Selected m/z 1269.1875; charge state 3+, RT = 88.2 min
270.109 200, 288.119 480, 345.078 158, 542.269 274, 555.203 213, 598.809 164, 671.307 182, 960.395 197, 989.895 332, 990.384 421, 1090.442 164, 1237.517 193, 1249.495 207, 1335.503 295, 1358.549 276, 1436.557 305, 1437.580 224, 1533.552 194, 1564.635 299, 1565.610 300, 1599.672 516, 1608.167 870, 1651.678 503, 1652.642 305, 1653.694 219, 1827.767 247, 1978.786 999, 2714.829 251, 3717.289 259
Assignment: SEASESPC[Carbamidomethyl]LEC[Carbamidomethyl]PEHTLPSTEGATSC[Carbamidomethyl]QC[Carbamidomethyl]EEGYFR, probability 90%
Mods: carbamidomethylation on C8, carbamidomethylation on C11, carbamidomethylation on C25 and carbamidomethylation on C27; Molecular formula: C154H233N43O62S4; Explained intensity: 70%; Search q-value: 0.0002; Stretches of unproven order: S1-A3, S4-E5, P7-E10, C11-L16, P17-E20, G21-A22, S24-Q26, C27-E28, G30-R33
Explained peaks: 542.269 -> y4, 671.307 -> y5, 960.395 -> y7, 1335.503 -> y10, 1436.557 -> y11, 1564.635 -> y13, 1978.786 -> y17, 989.895 -> y17(2+), 1358.549 -> y23(2+), 1608.167 -> y27(2+), 1651.678 -> y28(2+), 288.119 -> b3, 1090.442 -> b10, 1827.767 -> b16, 1599.672 -> y27-17(2+), 270.109 -> b3-18, 1652.642 -> b30-17(2+)

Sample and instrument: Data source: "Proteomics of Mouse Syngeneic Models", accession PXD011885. The analysed material came from Mus musculus. Conditions of this sample: strain: LLCsr; tumor type: lung cancer; extract: membrane-enriched fraction. The peptides come from proteins digested with trypsin. MS instrument: Q Exactive | fragmentation: HCD.